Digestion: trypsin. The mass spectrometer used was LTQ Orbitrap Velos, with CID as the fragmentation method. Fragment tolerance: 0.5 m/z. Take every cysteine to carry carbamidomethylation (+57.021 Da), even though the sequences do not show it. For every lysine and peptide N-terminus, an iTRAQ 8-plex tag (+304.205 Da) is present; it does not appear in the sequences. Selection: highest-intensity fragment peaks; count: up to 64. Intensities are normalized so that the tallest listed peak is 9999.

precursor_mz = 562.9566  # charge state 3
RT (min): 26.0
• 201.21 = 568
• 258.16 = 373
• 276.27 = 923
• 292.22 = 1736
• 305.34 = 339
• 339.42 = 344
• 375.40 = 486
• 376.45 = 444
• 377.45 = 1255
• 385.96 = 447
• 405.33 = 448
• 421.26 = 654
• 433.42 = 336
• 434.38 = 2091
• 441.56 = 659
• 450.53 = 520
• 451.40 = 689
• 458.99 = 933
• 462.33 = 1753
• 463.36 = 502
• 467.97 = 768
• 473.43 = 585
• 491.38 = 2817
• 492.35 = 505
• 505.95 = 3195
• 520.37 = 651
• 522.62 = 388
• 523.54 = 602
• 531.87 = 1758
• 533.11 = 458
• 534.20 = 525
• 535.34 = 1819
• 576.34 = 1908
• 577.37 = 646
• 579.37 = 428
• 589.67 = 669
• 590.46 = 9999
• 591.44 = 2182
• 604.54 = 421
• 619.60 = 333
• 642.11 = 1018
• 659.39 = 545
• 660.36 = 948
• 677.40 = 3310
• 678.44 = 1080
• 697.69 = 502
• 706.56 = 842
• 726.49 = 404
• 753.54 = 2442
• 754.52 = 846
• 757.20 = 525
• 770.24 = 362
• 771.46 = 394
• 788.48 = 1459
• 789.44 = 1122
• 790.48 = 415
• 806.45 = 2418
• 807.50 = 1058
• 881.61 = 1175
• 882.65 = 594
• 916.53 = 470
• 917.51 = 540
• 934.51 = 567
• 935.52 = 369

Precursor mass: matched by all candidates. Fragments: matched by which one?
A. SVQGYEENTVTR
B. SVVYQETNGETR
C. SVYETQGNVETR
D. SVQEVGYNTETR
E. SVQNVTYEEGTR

B = SVVYQETNGETR. The matched b and y ions number 6 for A, 13 for B, 3 for C, 5 for D and 7 for E.

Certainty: 0.99
Matched peaks: y2 276.27 | y6^2+ 339.42 | b4^2+ 377.45 | y3 405.33 | y8-H2O^2+ 458.99 | y4 462.33 | y8^2+ 467.97 | b2-H2O 473.43 | b2 491.38 | b2 isotope 492.35 | b6^2+ 505.95 | y5 576.34 | y5 isotope 577.37 | b3 590.46 | b3 isotope 591.44 | b9^2+ 642.11 | y6-H2O 659.39 | y6-NH3 660.36 | y6 677.40 | y6 isotope 678.44 | b10^2+ 706.56 | b4 753.54 | b4 isotope 754.52 | y7-H2O 788.48 | y7 806.45 | y7 isotope 807.50 | b5 881.61 | b5 isotope 882.65 | y8-H2O 916.53 | y8-NH3 917.51 | y8 934.51 | y8 isotope 935.52